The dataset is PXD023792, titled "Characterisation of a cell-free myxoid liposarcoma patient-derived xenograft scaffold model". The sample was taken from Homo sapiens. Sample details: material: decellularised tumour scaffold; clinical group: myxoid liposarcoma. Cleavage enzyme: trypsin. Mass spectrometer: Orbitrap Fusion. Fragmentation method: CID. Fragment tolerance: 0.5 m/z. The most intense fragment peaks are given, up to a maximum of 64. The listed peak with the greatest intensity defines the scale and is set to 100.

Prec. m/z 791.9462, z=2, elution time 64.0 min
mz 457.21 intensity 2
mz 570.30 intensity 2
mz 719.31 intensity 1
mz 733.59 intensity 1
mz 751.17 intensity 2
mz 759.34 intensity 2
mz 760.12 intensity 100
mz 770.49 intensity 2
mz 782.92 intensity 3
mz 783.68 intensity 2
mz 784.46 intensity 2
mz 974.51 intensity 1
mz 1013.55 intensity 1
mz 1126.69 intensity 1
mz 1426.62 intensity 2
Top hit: [+229.1629]-NILYLQM[+15.9949]SSLR 90%
Mods: a TMT 6/10/11-plex tag on the N-terminus and oxidation on M7; Calculated monoisotopic mass: 1581.8752 Da; Precursor error: +1.7 ppm; Intensity explained: 8%; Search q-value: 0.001; Observed mass: 1581.878 Da; Order taken from the database: N1-I2, Y4-Q6, M7-R11
Fragment annotation:
mz 457.21 intensity 2 (b2)
mz 570.30 intensity 2 (b3)
mz 719.31 intensity 1 (y6-H2O)
mz 733.59 intensity 1 (n/a)
mz 751.17 intensity 2 (n/a)
mz 759.34 intensity 2 (n/a)
mz 760.12 intensity 100 (n/a)
mz 770.49 intensity 2 (n/a)
mz 782.92 intensity 3 (p-H2O 2+)
mz 783.68 intensity 2 (n/a)
mz 784.46 intensity 2 (n/a)
mz 974.51 intensity 1 (b6)
mz 1013.55 intensity 1 (n/a)
mz 1126.69 intensity 1 (n/a)
mz 1426.62 intensity 2 (n/a)